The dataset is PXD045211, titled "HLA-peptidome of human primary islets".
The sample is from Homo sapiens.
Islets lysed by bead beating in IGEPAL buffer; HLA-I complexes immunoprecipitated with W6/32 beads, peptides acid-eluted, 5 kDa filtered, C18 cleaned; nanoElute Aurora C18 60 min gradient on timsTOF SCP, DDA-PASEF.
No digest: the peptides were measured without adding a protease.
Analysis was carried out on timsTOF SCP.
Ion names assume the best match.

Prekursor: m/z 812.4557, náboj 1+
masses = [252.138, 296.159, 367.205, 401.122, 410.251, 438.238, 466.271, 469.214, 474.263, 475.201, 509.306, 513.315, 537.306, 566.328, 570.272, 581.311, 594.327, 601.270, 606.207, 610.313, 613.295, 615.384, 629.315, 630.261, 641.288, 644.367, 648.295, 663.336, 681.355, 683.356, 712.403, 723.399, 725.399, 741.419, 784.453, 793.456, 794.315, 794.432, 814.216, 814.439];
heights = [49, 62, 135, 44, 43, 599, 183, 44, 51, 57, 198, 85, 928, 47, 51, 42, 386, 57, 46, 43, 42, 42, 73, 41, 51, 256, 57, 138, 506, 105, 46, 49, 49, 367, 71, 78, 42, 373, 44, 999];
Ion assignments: y7 644.37 | y8 +P 741.42 | b4 367.21 | b5 +A 438.24 | b6 +V 537.31 | b7 +G 594.33 | b8 +S 681.36 | y8-H2O 723.40 | a6 509.31 | a7 566.33 | int(PPT) 296.16 | int(PPTAV) 466.27
Putative IDs:
#1 APPTAVGSL, firm, 99%
Modified residues: none
Calculated mass: 811.4440 Da
Share of listed intensity explained: 56%
Measured neutral mass: 811.448 Da
Order not fixed by the main ion series: P3-T4